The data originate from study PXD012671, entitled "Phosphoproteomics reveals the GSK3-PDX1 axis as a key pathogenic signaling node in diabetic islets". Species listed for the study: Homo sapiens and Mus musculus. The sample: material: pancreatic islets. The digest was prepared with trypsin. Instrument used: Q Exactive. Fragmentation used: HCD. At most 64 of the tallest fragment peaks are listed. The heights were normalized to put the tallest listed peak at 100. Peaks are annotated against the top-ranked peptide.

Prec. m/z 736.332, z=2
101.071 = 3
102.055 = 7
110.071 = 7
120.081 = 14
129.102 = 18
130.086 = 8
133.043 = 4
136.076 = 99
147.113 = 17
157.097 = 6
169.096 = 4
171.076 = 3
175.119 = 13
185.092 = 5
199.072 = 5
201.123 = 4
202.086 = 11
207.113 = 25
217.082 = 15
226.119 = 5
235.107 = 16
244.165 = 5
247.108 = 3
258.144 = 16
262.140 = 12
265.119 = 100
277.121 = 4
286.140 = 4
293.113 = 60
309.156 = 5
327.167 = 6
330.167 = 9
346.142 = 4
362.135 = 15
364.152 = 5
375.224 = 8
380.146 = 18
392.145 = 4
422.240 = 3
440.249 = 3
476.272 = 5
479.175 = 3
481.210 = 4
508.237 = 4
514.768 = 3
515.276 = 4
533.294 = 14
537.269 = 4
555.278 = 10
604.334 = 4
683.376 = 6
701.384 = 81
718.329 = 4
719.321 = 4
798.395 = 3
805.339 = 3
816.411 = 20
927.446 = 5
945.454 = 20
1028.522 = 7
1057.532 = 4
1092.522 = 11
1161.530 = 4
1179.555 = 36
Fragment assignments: 147.113: y1, 262.140: y2, 375.224: y3, 476.272: y4, 533.294: y5, 604.334: y6, 701.384: y7, 816.411: y8, 945.454: y9, 1092.522: y10, 1179.555: y11, 293.113: b2, 380.146: b3, 129.102: y1-H2O, 130.086: y1-NH3, 683.376: y7-H2O, 798.395: y8-H2O, 927.446: y9-H2O, 362.135: b3-H2O, 265.119: a2, 169.096: int(PA), 199.072: int(ES-H2O), 207.113: int(SF-CO), 217.082: int(ES), 226.119: int(PAG), 235.107: int(SF), 277.121: int(FE), 327.167: int(PAGT), 330.167: int(TID), 346.142: int(ESF-H2O), 364.152: int(ESF), 392.145: int(FED), 440.249: int(PAGTI), 479.175: int(SFED), 555.278: int(PAGTID), 102.055: E immonium, 120.081: F immonium, 136.076: Y immonium
Sequences that fit:
#1 YESFEDPAGTIDK, firm, 99%
Elemental formula: C65H94N14O25
Calculated monoisotopic mass: 1470.6515 Da
Matched intensity: 84%
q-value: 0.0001
Measured neutral mass: 1470.649 Da